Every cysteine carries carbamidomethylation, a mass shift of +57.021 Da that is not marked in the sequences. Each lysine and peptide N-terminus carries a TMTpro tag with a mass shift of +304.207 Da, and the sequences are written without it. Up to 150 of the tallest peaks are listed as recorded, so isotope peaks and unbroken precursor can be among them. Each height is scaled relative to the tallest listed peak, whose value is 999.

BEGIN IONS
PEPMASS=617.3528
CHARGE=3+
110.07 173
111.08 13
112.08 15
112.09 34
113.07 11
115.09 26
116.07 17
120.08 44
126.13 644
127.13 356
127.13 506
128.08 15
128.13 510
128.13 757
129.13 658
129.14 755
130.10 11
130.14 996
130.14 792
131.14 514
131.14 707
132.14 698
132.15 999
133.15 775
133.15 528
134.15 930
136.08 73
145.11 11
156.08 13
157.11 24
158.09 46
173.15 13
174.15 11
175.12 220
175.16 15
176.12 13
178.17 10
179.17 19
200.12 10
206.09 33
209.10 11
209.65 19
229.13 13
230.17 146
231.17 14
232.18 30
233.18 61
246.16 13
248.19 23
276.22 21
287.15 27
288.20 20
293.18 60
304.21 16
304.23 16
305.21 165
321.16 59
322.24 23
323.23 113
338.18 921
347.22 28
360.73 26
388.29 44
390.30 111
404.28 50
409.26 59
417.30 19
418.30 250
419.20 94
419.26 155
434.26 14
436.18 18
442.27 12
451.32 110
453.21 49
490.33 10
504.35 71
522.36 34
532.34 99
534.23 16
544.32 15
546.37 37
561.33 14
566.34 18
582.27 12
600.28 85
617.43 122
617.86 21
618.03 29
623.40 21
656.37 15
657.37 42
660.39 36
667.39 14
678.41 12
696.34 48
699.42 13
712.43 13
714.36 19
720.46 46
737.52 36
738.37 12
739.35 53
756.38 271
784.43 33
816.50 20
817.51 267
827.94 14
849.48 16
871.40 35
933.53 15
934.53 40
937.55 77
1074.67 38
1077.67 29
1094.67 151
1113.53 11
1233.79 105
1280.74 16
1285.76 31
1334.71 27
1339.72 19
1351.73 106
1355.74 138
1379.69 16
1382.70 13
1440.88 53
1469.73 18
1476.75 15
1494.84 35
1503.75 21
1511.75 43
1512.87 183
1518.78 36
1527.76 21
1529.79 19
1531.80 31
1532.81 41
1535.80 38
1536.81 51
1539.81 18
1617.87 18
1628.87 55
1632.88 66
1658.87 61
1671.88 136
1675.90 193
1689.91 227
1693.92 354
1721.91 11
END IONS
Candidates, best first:
1. KLEDFRDYR [0.98]
Calculated mass: 1849.0343 Da; Matched intensity: 72%; Backbone bonds with an ion: 6 of 8; Order not fixed by the main ion series: L2-E3, F5-R6
Marked peaks:
* 175.12 = y1
* 338.18 = y2
* 453.21 = y3
* 756.38 = y5
* 871.40 = y6
* 1113.53 = y8
* 737.52 = b1
* 490.33 = b3++
* 1094.67 = b4
* 699.42 = b6++
* 1512.87 = b7
* 157.11 = y1-H2O
* 158.09 = y1-NH3
* 321.16 = y2-NH3
* 436.18 = y3-NH3
* 738.37 = y5-H2O
* 739.35 = y5-NH3
* 419.20 = int(DFR)
* 534.23 = int(DFRD)
* 582.27 = int(FRDY)
* 112.09 = Imm-R-NH3
* 120.08 = Imm-F
* 136.08 = Imm-Y
* 305.21 = whole tag
* 126.13 = reporter
* 127.13 = reporter
* 127.13 = reporter
* 128.13 = reporter
* 128.13 = reporter
* 129.13 = reporter
* 129.14 = reporter
* 130.14 = reporter
* 130.14 = reporter
* 131.14 = reporter
* 131.14 = reporter
* 132.14 = reporter
* 132.15 = reporter
* 133.15 = reporter
* 133.15 = reporter
* 134.15 = reporter
* 176.12 = y1 13C

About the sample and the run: Material from Python bivittatus was analysed. Proteins were cut into peptides with trypsin. Acquired on Q Exactive HF-X. Processing: isotope clusters collapsed and converted to charge 1; other peaks left as measured.